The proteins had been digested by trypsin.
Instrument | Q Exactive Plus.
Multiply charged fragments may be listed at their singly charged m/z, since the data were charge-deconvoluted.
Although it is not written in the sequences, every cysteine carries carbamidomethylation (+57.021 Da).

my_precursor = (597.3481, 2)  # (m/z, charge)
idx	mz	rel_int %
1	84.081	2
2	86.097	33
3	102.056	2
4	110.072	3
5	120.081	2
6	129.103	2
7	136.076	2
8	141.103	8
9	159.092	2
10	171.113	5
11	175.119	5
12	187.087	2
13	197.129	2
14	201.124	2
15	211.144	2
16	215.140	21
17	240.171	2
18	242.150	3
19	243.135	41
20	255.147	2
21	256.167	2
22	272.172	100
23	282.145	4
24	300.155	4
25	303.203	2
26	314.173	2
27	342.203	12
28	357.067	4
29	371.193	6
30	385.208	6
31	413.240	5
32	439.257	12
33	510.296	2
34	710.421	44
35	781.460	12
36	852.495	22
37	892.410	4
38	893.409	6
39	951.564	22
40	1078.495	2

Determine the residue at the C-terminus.
The residue is arginine (R).

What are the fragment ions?
y1 +R: 175.119
y2 +P: 272.172
y6: 710.421
y7 +A: 781.460
y8 +A: 852.495
y9 +V: 951.564
b2 +IE: 243.135
b3 +V: 342.203
b4 +A: 413.240
y2-NH3: 255.147
a2: 215.140
internal VA: 171.113
internal PL: 211.144
internal VAA: 242.150
internal EVA-H2O: 282.145
internal EVA: 300.155
internal EVAA: 371.193
internal PLLD: 439.257
imm. L/I: 86.097
imm. E: 102.056

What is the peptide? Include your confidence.
IEVAAPLLDPR - confident

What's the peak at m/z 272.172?
The peak at m/z 272.172 is the ion y2, which here means the last 2 residues (PR), charge 1+.